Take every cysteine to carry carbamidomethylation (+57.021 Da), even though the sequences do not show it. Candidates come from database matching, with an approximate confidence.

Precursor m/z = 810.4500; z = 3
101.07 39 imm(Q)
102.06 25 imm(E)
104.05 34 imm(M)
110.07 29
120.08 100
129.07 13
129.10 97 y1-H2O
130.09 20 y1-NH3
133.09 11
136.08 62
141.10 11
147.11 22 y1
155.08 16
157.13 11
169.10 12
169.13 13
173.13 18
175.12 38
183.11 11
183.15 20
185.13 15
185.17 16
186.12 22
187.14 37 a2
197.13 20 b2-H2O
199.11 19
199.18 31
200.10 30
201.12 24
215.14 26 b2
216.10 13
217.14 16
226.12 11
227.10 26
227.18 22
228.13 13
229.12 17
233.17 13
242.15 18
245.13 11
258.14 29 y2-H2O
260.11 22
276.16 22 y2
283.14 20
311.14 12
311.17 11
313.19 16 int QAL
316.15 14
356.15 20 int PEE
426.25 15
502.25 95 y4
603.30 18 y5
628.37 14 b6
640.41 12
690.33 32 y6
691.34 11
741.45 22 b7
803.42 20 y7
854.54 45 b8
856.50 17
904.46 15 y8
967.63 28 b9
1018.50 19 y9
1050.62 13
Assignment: TLGKEVLLLMQALNTLSTPEEK via the M+1 peak (0.85); alternatively none of these (0.15)
Modified residues: none
Explained intensity: 46%
Bonds covered: 13 of 21
From protein: Gamma-taxilin (TXLNG, Q9NUQ3)
Position in protein: 134-155
Neutral mass: 2428.328 Da (M+1 peak)
Residues whose order the peaks leave open: T1-L2, G3-V6, M10-L13, P19-E20

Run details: Sample: Homo sapiens. Conditions of this sample: material: peripheral blood mononuclear cells; treatment: inflammatory stimulation plus dexamethasone; extract: nuclear proteins; method: Q Exactive LC-MS/MS. Digestion protease: trypsin. Frag. method: HCD.